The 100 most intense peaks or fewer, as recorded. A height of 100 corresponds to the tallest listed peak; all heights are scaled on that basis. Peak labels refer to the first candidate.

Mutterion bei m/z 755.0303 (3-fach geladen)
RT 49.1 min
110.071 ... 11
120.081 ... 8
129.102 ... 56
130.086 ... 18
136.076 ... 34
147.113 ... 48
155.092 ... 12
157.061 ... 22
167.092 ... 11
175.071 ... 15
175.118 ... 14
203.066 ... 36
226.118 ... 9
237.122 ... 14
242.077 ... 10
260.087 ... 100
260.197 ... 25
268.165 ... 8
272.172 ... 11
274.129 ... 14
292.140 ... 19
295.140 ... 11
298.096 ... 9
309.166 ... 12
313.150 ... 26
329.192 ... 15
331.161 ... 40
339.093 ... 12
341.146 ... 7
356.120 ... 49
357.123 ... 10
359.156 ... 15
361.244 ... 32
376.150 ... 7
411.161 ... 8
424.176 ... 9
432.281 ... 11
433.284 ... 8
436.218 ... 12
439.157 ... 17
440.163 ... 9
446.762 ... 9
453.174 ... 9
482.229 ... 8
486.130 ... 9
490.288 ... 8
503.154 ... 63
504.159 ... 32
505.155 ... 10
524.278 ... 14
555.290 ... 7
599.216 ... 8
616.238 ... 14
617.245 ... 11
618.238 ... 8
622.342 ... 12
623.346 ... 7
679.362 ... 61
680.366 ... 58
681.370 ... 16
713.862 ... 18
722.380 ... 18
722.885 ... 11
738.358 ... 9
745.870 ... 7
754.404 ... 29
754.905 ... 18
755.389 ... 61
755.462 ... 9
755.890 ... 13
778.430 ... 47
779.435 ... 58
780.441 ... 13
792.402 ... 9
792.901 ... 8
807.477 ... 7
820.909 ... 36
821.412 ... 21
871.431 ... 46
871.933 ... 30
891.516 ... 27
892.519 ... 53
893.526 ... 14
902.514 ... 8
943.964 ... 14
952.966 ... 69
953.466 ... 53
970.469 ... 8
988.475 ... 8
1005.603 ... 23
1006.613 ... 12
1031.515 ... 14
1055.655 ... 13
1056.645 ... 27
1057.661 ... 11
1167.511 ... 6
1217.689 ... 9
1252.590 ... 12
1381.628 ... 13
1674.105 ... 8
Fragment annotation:
m/z 147.113: y(1)+ +K
m/z 260.197: y(2)+ +L
m/z 361.244: y(3)+ +T
m/z 490.288: y(4)+ +E
m/z 792.402: y(13)++
m/z 820.909: y(14)++ +G
m/z 871.431: y(15)++ +T
m/z 952.966: y(16)++ +Y
m/z 203.066: b(2)+ +SD
m/z 260.087: b(3)+ +G
m/z 359.156: b(4)+ +V
m/z 1252.590: b(12)+
m/z 129.102: y(1)-H2O+
m/z 130.086: y(1)-NH3+
m/z 943.964: y(16)-H2O++
m/z 242.077: b(3)-H2O+
m/z 341.146: b(4)-H2O+
m/z 175.071: a(2)+
m/z 331.161: a(4)+
m/z 136.076: immonium Y
m/z 792.901: y(13)++ isotope
m/z 821.412: y(14)++ isotope
m/z 871.933: y(15)++ isotope
m/z 953.466: y(16)++ isotope
Candidate: SDGVYTGLSTRN[+0.9840]QETYETLK - leaning / SDGVYTGLSTRNQ[+0.9840]ETYETLK - doubtful
The site of the modification is ambiguous.
Protein: High affinity immunoglobulin epsilon receptor subunit gamma (FCER1G, P30273); Protein's organism: Homo sapiens; Precursor neutral mass: 2262.069 Da

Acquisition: This sample is of Homo sapiens origin. Experimental condition: clinical group: histologically normal; time: adult; material: platelets; extract: SDS-PAGE gel protein fractionation; method: gel fractionation, LTQ Orbitrap Elite; fraction: 22. The protein sample was treated with trypsin for digestion. Fragmentation technique: HCD.